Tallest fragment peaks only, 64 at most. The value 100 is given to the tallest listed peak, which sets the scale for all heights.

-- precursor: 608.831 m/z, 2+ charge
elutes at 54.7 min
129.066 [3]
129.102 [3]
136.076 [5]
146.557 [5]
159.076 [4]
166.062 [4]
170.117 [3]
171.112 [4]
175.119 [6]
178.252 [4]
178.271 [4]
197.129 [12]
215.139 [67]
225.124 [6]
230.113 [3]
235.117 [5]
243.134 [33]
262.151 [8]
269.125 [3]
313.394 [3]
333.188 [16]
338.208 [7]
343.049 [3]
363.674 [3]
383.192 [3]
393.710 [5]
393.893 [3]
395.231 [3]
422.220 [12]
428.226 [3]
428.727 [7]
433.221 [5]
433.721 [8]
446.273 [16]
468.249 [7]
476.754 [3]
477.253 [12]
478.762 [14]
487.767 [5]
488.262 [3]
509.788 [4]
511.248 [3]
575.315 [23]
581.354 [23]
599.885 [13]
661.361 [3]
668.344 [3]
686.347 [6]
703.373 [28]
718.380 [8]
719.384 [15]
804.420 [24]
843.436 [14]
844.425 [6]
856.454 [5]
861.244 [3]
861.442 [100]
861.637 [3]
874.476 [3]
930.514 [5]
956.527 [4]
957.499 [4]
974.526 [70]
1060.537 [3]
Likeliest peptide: EILGTQEIASR
Confidence: confident, 99%
Could also be: -
Modifications: none
Elemental formula: C51H89N15O19
Calculated mass: 1215.6459 Da
Intensity explained: 69%
Backbone bonds with an ion: 9 of 10
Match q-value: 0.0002
From protein: EH domain-binding protein 1-like protein 1 (EHBP1L1, Q8N3D4)
Location: 817-827
Organism: Homo sapiens
Order not shown by the fragments: E1-I2
Annotation:
129.066 [3] "?"
129.102 [3] "?"
136.076 [5] "?"
146.557 [5] "?"
159.076 [4] "internal-GT"
166.062 [4] "?"
170.117 [3] "?"
171.112 [4] "internal-LG"
175.119 [6] "y1"
178.252 [4] "?"
178.271 [4] "?"
197.129 [12] "?"
215.139 [67] "a2"
225.124 [6] "b2-18"
230.113 [3] "internal-TQ"
235.117 [5] "?"
243.134 [33] "b2"
262.151 [8] "y2"
269.125 [3] "?"
313.394 [3] "?"
333.188 [16] "y3"
338.208 [7] "b3-18"
343.049 [3] "?"
363.674 [3] "?"
383.192 [3] "?"
393.710 [5] "y7-18^2+"
393.893 [3] "?"
395.231 [3] "b4-18"
422.220 [12] "y8-18^2+"
428.226 [3] "?"
428.727 [7] "?"
433.221 [5] "?"
433.721 [8] "?"
446.273 [16] "y4"
468.249 [7] "?"
476.754 [3] "?"
477.253 [12] "?"
478.762 [14] "y9-18^2+"
487.767 [5] "y9^2+"
488.262 [3] "?"
509.788 [4] "?"
511.248 [3] "?"
575.315 [23] "y5"
581.354 [23] "?"
599.885 [13] "?"
661.361 [3] "?"
668.344 [3] "?"
686.347 [6] "y6-17"
703.373 [28] "y6"
718.380 [8] "?"
719.384 [15] "?"
804.420 [24] "y7"
843.436 [14] "y8-18"
844.425 [6] "?"
856.454 [5] "?"
861.244 [3] "?"
861.442 [100] "y8"
861.637 [3] "?"
874.476 [3] "?"
930.514 [5] "?"
956.527 [4] "?"
957.499 [4] "y9-17"
974.526 [70] "y9"
1060.537 [3] "?"

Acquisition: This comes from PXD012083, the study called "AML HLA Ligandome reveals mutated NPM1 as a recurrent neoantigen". The sample was sourced from Homo sapiens. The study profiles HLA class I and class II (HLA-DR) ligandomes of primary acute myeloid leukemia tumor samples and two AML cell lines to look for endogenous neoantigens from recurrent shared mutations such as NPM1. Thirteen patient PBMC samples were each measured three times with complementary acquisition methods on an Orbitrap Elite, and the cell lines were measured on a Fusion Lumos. No enzymatic digestion preceded the measurement of these peptides. Spectra were acquired by HCD fragmentation.